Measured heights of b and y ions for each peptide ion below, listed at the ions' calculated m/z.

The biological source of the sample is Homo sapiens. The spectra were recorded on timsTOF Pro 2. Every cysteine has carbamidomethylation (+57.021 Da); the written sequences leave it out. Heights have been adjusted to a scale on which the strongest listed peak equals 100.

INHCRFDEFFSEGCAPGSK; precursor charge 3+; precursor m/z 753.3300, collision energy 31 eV
388.22 58 y4
472.21 100 b7^2+
536.74 57 b8^2+
610.27 69 b9^2+
619.29 58 y6
676.31 49 y7
683.80 59 b10^2+
727.32 94 b11^2+
791.84 49 b12^2+
805.35 43 y8
820.35 50 b13^2+
892.38 35 y9
935.89 13 b15^2+
947.40 94 y16^2+
1015.93 27 y17^2+
1039.45 52 y10
1056.44 44 b18^2+
1072.46 24 b8
1453.63 35 b11

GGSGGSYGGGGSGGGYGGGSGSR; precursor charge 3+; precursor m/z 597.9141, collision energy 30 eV
259.10 25 b4
262.15 24 y2
289.14 22 y7^2+
319.17 45 y3
370.67 27 y8^2+
399.18 28 y9^2+
403.16 37 b6
406.20 21 y4
427.69 26 y10^2+
463.23 53 y5
499.72 35 y12^2+
520.25 41 y6
528.23 25 y13^2+
566.22 34 b7
577.27 100 y7
585.25 47 y15^2+
613.76 17 y16^2+
623.24 27 b8
680.26 23 b9
695.29 37 y17^2+
737.28 19 b10
740.33 46 y8
767.32 17 y19^2+
794.31 45 b11
795.83 18 y20^2+
797.35 82 y9
854.38 25 y10
881.34 33 b12
911.40 35 y11
938.36 16 b13
995.38 23 b14
998.43 11 y12
1052.40 51 b15
1055.45 3 y13
1112.47 22 y14
1169.49 8 y15
1215.47 9 b16
1272.49 14 b17
1389.58 11 y17

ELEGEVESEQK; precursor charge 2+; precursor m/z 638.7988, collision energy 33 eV
243.13 21 b2
275.17 10 y2
372.18 27 b3
404.21 17 y3
429.20 27 b4
491.25 84 y4
558.24 33 b5
620.29 53 y5
657.31 13 b6
719.36 86 y6
786.35 17 b7
848.40 17 y7
873.38 24 b8
905.42 100 y8
1002.43 10 b9
1034.46 19 y9
1130.48 4 b10
1147.55 16 y10

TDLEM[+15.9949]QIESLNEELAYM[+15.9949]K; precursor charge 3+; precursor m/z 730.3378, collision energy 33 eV
294.15 49 y2
330.17 22 b3
457.21 45 y3
507.23 57 y8^2+
528.25 42 y4
606.24 40 b5
607.29 15 y10^2+
641.33 79 y5
734.30 100 b6
770.38 39 y6
847.39 35 b7
865.90 55 y14^2+
899.42 73 y7
976.43 36 b8
1013.46 56 y8
1044.48 25 y17^2+
1063.46 33 b9
1176.55 40 b10
1213.58 36 y10
1342.62 19 y11

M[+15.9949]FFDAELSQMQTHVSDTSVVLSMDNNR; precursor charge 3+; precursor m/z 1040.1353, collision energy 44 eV
295.11 44 b2
442.18 42 b3
557.21 20 b4
628.24 56 b5
649.27 16 y5
736.30 31 y6
757.29 20 b6
791.84 48 b13^2+
849.39 30 y7
870.37 23 b7
887.92 27 y16^2+
948.46 40 y8
951.95 31 y17^2+
957.40 24 b8
992.92 100 b17^2+
1017.47 22 y18^2+
1047.53 19 y9
1085.97 30 b19^2+
1125.02 33 y20^2+
1134.56 24 y10
1135.51 24 b20^2+
1181.56 13 y21^2+
1192.05 30 b21^2+
1235.60 16 y11
1246.08 32 y22^2+
1281.60 15 y23^2+
1412.65 30 y25^2+

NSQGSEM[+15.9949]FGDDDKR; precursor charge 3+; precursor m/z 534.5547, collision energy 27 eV
303.21 30 y2
426.70 37 y7^2+
500.21 29 y8^2+
564.73 40 y9^2+
608.25 34 y10^2+
636.76 100 y11^2+
648.29 31 y5
700.79 68 y12^2+
705.32 69 y6
744.31 30 y13^2+
750.27 10 b7
852.38 29 y7
999.42 28 y8

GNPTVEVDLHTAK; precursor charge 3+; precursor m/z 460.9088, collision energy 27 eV
285.17 46 y5^2+
319.20 33 y3
456.26 8 y4
456.74 33 y8^2+
506.28 23 y9^2+
556.80 54 y10^2+
569.34 27 y5
605.33 46 y11^2+
662.35 26 y12^2+
684.37 74 y6
783.44 100 y7
912.48 85 y8
1011.55 33 y9
1112.59 18 y10

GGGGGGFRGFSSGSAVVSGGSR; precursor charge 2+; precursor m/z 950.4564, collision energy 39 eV
343.14 47 b6
376.19 72 y4
463.23 68 y5
490.20 97 b7
562.29 100 y6
661.36 15 y7
732.40 71 y8
876.45 62 y10
963.49 53 y11
1050.52 86 y12
1254.61 13 y14

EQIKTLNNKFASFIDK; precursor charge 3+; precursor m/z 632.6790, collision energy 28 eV
375.22 42 y3
414.22 41 y7^2+
471.26 51 b8^2+
522.29 88 y4
535.29 97 y9^2+
600.34 39 b5
609.32 55 y5
680.36 100 y6
699.37 39 y12^2+
713.42 56 b6
763.42 40 y13^2+
827.43 91 y7
827.46 31 b7
875.46 37 b15^2+
941.51 47 b8
1069.57 35 y9

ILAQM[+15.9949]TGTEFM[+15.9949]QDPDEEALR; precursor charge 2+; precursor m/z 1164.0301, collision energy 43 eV
359.24 81 y3
426.27 73 b4
488.28 71 y4
829.41 51 y7
944.43 55 y8
1072.49 75 y9
1108.53 38 b10
1219.53 14 y10
1255.57 68 b11
1383.63 100 b12
1498.66 34 b13

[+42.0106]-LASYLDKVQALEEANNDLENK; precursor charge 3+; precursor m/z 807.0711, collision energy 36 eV
261.16 57 y2
314.17 55 b3
390.20 85 y3
503.28 41 y4
523.74 78 y9^2+
530.79 100 b9^2+
566.31 45 b10^2+
618.31 91 y5
622.85 66 b11^2+
644.80 66 y11^2+
680.32 58 y12^2+
687.37 76 b12^2+
732.35 41 y6
744.35 79 y13^2+
751.89 63 b13^2+
833.44 48 b7
844.43 35 b15^2+
846.40 88 y7
917.43 55 y8
932.51 9 b8
1046.47 66 y9
1060.57 9 b9
1131.60 52 b10
1175.52 54 y10
1244.69 18 b11
1288.60 76 y11
1359.64 13 y12
1487.70 18 y13